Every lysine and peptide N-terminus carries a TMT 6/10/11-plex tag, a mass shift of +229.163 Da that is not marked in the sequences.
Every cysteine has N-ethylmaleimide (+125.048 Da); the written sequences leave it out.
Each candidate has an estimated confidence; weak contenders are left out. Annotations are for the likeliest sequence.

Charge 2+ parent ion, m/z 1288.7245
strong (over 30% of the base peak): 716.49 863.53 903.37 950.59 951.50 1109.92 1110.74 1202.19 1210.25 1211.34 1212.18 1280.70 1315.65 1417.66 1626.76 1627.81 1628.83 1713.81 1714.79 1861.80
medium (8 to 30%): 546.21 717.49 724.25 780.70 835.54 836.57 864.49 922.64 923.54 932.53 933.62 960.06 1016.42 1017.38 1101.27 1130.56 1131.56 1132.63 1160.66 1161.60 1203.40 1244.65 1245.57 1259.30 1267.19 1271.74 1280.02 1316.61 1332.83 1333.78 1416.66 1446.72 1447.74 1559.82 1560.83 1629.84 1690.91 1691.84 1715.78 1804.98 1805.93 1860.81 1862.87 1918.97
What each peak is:
- 546.21: y5
- 1017.38: y9
- 1130.56: y10
- 1244.65: y11
- 1315.65: y12
- 1416.66: y13
- 1626.76: y15
- 1713.81: y16
- 1860.81: y17
- 1109.92: y18++
- 716.49: b2
- 863.53: b3
- 950.59: b4
- 1160.66: b6
- 1332.83: b8
- 1446.72: b9
- 1559.82: b10
- 780.70: b10++
- 1690.91: b11
- 1804.98: b12
- 932.53: b4-H2O
- 835.54: a3
- 1280.02: precursor-H2O++
- 1280.70: precursor-NH3++
- 717.49: b2 iso1
- 864.49: b3 iso1
- 951.50: b4 iso1
- 1131.56: y10 iso1
- 1245.57: y11 iso1
- 1316.61: y12 iso1
- 1333.78: b8 iso1
- 1691.84: b11 iso1
- 1805.93: b12 iso1
Top candidate: EKFSPLTANLMNLLAENGR [high, 99%]
Molecular formula: C108[13C]8H192N28[15N]2O33S | Monoisotopic mass: 2575.4198 Da | Intensity explained: 50% | Bonds covered: 12 of 18 | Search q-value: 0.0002 | Source protein: ATP synthase peripheral stalk subunit OSCP, mitochondrial (Atp5po, Q9DB20) | Protein positions: 99-117 | Organism: Mus musculus | Precursor neutral mass: 2575.434 Da | Order not shown by the fragments: P5-L6, A15-R19

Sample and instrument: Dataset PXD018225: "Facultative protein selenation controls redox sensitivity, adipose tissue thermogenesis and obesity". Source species: Mus musculus. Proteins were subjected to digestion with trypsin. Recorded with CID fragmentation (instrument: LTQ Orbitrap Velos). Expect fragment mass errors of up to 0.5 m/z.